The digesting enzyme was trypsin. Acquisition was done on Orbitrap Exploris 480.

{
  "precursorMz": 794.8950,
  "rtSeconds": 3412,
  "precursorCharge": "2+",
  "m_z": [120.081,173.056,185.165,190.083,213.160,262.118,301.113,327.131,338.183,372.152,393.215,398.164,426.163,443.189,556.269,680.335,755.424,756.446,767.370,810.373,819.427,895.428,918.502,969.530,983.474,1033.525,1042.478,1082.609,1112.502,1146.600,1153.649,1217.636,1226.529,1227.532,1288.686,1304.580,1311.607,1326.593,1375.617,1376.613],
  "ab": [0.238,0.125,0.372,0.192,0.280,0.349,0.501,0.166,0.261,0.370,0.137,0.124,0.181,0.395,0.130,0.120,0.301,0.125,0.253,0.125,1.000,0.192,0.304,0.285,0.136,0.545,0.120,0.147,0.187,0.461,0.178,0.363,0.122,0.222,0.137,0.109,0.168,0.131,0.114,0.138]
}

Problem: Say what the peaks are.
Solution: y3 = 393.215 | y7 = 819.427 | y8 = 918.502 | y9 = 1033.525 | y10 = 1146.600 | y11 = 1217.636 | y12 = 1288.686 | b2 = 173.056 | b3 = 301.113 | b4 = 372.152 | b5 = 443.189 | b6 = 556.269 | y9-CH4SO = 969.530 | y10-CH4SO = 1082.609 | y11-CH4SO = 1153.649 | b5-NH3 = 426.163 | b13-NH3 = 1326.593

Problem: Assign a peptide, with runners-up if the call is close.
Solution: DGQAAIDVPSLEM(+15.99)VK
Confidence: 0.99

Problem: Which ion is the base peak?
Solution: m/z 819.427 = y7; the last 7 residues (PSLEMVK), charge 1+.

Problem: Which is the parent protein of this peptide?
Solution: 5-methyltetrahydropteroyltriglutamate--homocysteine S-methyltransferase (AO090023000837, Q2UGH7, Aspergillus oryzae), residues 107 to 121.

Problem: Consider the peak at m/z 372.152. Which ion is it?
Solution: At m/z 372.152: b4, corresponding to the first 4 residues (DGQA), charge 1+.